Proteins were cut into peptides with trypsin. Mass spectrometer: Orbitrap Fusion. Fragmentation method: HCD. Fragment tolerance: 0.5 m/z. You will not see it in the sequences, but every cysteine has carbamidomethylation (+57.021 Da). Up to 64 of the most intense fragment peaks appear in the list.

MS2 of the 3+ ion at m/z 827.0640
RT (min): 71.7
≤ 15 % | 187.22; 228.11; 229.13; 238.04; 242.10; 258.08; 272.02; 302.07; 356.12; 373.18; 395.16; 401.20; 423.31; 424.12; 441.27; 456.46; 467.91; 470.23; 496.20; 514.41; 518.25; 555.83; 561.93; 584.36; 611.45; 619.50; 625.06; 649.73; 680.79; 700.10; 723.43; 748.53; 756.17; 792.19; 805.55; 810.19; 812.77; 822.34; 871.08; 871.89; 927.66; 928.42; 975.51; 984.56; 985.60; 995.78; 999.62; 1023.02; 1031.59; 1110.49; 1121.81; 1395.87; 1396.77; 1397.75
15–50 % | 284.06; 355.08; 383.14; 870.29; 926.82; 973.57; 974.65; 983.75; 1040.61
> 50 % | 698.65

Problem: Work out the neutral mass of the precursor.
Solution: The neutral mass is 2478.170 Da, from (m/z − 1.00728) × 3.

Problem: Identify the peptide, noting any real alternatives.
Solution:
* EGDVLNLDIDPSTHPAWTGGEQK | 99%

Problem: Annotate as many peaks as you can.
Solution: 187.22 -> b2 | 284.06 -> b3-H2O | 302.07 -> b3 | 373.18 -> a4 | 383.14 -> b4-H2O | 401.20 -> b4 | 496.20 -> b5-H2O | 514.41 -> b5 | 518.25 -> y5 | 555.83 -> y10 2+ | 619.50 -> y6 | 698.65 -> y13 2+ | 723.43 -> b7-H2O | 756.17 -> y14 2+ | 805.55 -> y7 | 812.77 -> y15 2+ | 870.29 -> y16 2+ | 926.82 -> y17 2+ | 973.57 -> y9 | 974.65 -> y9 13C | 983.75 -> y18 2+ | 1110.49 -> y10 | 1395.87 -> y13 | 1396.77 -> y13 13C

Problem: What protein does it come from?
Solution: 50S ribosomal protein L31 (rpmE, A0A1S1P7M3), residues 39 to 61.

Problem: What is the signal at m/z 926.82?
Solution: m/z 926.82, ion y17 2+, the last 17 residues (LDIDPSTHPAWTGGEQK), charge 2+.